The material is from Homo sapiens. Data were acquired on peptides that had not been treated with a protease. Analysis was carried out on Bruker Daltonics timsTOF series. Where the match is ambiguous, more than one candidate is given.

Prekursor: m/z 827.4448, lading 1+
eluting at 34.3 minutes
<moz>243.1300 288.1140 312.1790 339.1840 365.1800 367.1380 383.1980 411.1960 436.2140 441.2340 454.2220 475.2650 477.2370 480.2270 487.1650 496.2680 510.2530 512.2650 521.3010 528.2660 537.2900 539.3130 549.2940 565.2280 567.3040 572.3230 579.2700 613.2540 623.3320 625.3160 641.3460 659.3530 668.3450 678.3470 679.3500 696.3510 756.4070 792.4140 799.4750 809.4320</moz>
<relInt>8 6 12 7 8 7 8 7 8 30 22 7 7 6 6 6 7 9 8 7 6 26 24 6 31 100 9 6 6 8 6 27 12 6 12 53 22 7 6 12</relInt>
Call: APSPTLEL (very high, 99%)
PTMs: none
Chemical formula: C37H62N8O13
Calculated monoisotopic mass: 826.4436 Da
Precursor mass error: -7.4 ppm
Share of listed intensity explained: 71%
Bonds covered: 7 of 7
Source protein: BTB/POZ domain-containing protein KCTD12 (KCTD12, Q96CX2)
Location: 174-181
Ions assigned:
m/z 243.1300: y2-H2O
m/z 436.2140: b5-H2O
m/z 441.2340: PTLE internal
m/z 454.2220: b5
m/z 475.2650: y4
m/z 496.2680: PSPTL internal
m/z 539.3130: a6
m/z 549.2940: b6-H2O
m/z 567.3040: b6
m/z 572.3230: y5
m/z 625.3160: PSPTLE internal
m/z 641.3460: y6-H2O
m/z 659.3530: y6
m/z 668.3450: a7
m/z 678.3470: b7-H2O
m/z 696.3510: b7
m/z 756.4070: y7
m/z 809.4320: parent-H2O